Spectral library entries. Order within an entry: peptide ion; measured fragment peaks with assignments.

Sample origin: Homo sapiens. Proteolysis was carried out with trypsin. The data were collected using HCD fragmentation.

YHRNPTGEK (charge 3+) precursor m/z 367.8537
<pre>
mz[101.060]=4.97
mz[110.072]=37.08 "imm. H"
mz[117.091]=5.10
mz[129.103]=35.94 "y1-H2O"
mz[130.087]=29.47 "y1-NH3"
mz[133.986]=51.76
mz[136.076]=100.00 "imm. Y"
mz[147.113]=33.98 "y1"
mz[166.061]=4.51
mz[205.916]=27.27
mz[210.044]=37.94
mz[210.050]=48.66
mz[210.056]=17.59
mz[210.064]=4.71
mz[211.538]=18.93
mz[211.547]=10.30
mz[219.931]=5.39
mz[243.174]=6.77
mz[266.142]=6.55 "y5++"
mz[272.143]=6.57
mz[273.135]=4.70 "a2"
mz[286.140]=5.36 "b4++"
mz[301.129]=15.17 "b2"
mz[304.297]=13.13
mz[313.498]=37.01 "y8+++"
mz[333.178]=6.87 "y3"
mz[352.853]=4.38
mz[361.849]=4.54 "parent-H2O+++"
mz[362.179]=5.61 "parent-NH3+++"
mz[362.511]=22.47
mz[401.214]=28.25 "y7++"
mz[405.697]=14.43
mz[461.233]=4.51 "y8-NH3++"
mz[469.710]=4.46 "b8-NH3++"
mz[469.744]=73.83 "y8++"
mz[478.223]=5.66 "b8++"
mz[487.230]=5.72
mz[531.278]=7.39 "y5"
mz[571.274]=17.54 "b4"
mz[792.376]=15.21
</pre>
Confidence: very strong

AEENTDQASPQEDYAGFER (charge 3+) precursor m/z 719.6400
<pre>
mz[115.087]=14.60
mz[136.076]=27.56 "imm. Y"
mz[138.056]=21.34
mz[168.066]=10.79
mz[173.093]=22.73 "a2"
mz[175.120]=16.81 "y1"
mz[201.088]=33.54 "b2"
mz[216.099]=9.81 "internal-NT"
mz[226.119]=48.90 "y3++"
mz[244.094]=9.53 "internal-EN"
mz[304.162]=9.09 "y2"
mz[355.163]=16.48 "internal-PQE"
mz[451.233]=8.83 "y3"
mz[470.190]=34.38 "internal-PQED"
mz[508.254]=70.12 "y4"
mz[545.220]=13.06 "b5"
mz[548.741]=9.79 "y9-H2O++"
mz[579.291]=72.17 "y5"
mz[597.272]=9.19 "y10-H2O++"
mz[597.760]=30.30 "y10-NH3++"
mz[606.273]=100.00 "y10++"
mz[642.246]=9.95 "b6-H2O"
mz[649.790]=14.55 "y11++"
mz[660.252]=11.98 "b6"
mz[742.355]=66.16 "y6"
mz[770.300]=9.12 "b7-H2O"
mz[771.290]=10.07 "b7-NH3"
mz[788.312]=12.55 "b7"
mz[842.324]=11.48 "b8-NH3"
mz[857.382]=58.25 "y7"
mz[859.350]=16.86 "b8"
mz[911.347]=9.73
mz[928.369]=11.80 "b9-H2O"
mz[929.357]=14.50 "b9-NH3"
mz[946.379]=15.52 "b9"
mz[968.416]=8.87 "y8-H2O"
mz[986.426]=81.69 "y8"
mz[1097.459]=17.63 "y9-NH3"
mz[1114.489]=23.28 "y9"
mz[1211.536]=56.49 "y10"
</pre>
Confidence: very strong

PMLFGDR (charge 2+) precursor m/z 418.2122
<pre>
mz[112.087]=2.45 "imm. R-NH3"
mz[116.071]=2.08
mz[120.081]=7.54 "imm. F"
mz[130.690]=1.98
mz[147.114]=2.27
mz[149.024]=17.37
mz[153.103]=99.07
mz[158.093]=5.43 "y1-NH3"
mz[175.120]=56.88 "y1"
mz[201.107]=60.06 "a2"
mz[202.108]=3.23
mz[215.919]=3.11
mz[217.137]=2.87
mz[229.102]=45.51 "b2"
mz[233.165]=3.74
mz[258.743]=3.20
mz[288.204]=4.04
mz[320.126]=4.09 "internal-FGD"
mz[330.141]=6.88 "y3-NH3"
mz[333.005]=7.31
mz[347.167]=6.53 "y3"
mz[410.183]=3.30
mz[477.213]=16.00 "y4-NH3"
mz[494.240]=47.02 "y4"
mz[572.289]=5.21
mz[607.324]=100.00 "y5"
mz[648.532]=3.79
mz[738.364]=62.26 "y6"
</pre>
Confidence: very strong

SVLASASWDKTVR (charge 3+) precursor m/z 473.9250
<pre>
mz[129.102]=51.22
mz[130.086]=15.92
mz[147.113]=20.83
mz[157.134]=18.73 "internal-LA-CO"
mz[159.113]=100.00 "a2"
mz[173.129]=22.40
mz[175.119]=26.05 "y1"
mz[185.128]=14.14 "internal-LA"
mz[187.108]=25.27 "b2"
mz[187.144]=11.71
mz[209.092]=9.77
mz[212.103]=9.16
mz[226.119]=19.80
mz[244.129]=14.20 "internal-DK"
mz[260.197]=16.30
mz[298.213]=10.02
mz[325.187]=9.92
mz[343.198]=11.73 "internal-LASA"
mz[344.667]=11.21
mz[346.212]=8.69
mz[402.721]=11.96 "y6++"
mz[407.264]=14.40
mz[446.238]=20.24 "y7++"
mz[481.756]=20.04 "y8++"
mz[503.330]=25.05 "y4"
mz[506.333]=9.92
mz[525.272]=32.28 "y9++"
mz[551.785]=9.77 "y10-H2O++"
mz[560.790]=21.34 "y10++"
mz[605.402]=27.42
mz[617.334]=13.00 "y11++"
mz[618.357]=24.63 "y5"
mz[650.399]=9.16
mz[688.329]=8.71
mz[704.471]=32.52
mz[749.466]=9.14
mz[804.437]=22.67 "y6"
mz[891.469]=38.09 "y7"
mz[962.507]=15.81 "y8"
mz[1049.538]=31.20 "y9"
</pre>
Confidence: very strong